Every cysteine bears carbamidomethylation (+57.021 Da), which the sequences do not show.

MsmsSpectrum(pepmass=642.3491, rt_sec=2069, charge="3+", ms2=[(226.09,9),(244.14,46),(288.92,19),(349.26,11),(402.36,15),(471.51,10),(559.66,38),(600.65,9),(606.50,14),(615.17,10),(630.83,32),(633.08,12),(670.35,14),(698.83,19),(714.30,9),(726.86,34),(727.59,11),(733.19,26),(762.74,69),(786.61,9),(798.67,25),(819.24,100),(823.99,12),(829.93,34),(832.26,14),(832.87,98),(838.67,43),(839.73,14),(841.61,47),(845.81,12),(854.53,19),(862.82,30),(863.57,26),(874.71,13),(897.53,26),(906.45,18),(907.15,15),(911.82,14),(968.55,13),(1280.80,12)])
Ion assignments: 244.14 [y2+ +PK] | 606.50 [y11++] | 726.86 [y13++ +LQ] | 762.74 [y14++ +A] | 819.24 [y15++ +L] | 288.92 [b2+ +CQ] | 714.30 [b6+] | 733.19 [b13++] | 841.61 [b15++ +TD] | 226.09 [y2-H2O+] | 670.35 [y12++ or y6-NH3+] | 832.87 [b15-H2O++ or b15-NH3++]
Match: CQLALQAPIKDNITDPK
ID confidence: good
Mods: only the fixed ones
Chemical formula: C83H141N23O27S
Monoisotopic mass: 1924.0088 Da
Cleavages seen: 6 of 16
Order not shown by the fragments: C1-Q2, L5-Q6, A7-I13, T14-D15, P16-K17

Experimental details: The study examines how salt (NaCl) concentration in the growth medium affects squalene metabolism in the thraustochytrid Thraustochytrium sp. ATCC 26185. Cells grown at 0 and 5 g/L NaCl were harvested at the point of highest specific squalene productivity and compared by fractionated proteomics. The sample: organism: Thraustochytrium sp; strain: ATCC 26185; material: cells; treatment: NaCl 0 g/L. The proteins were cleaved with trypsin. Fragmentation method: CID. Expect fragment mass errors of up to 0.5 m/z.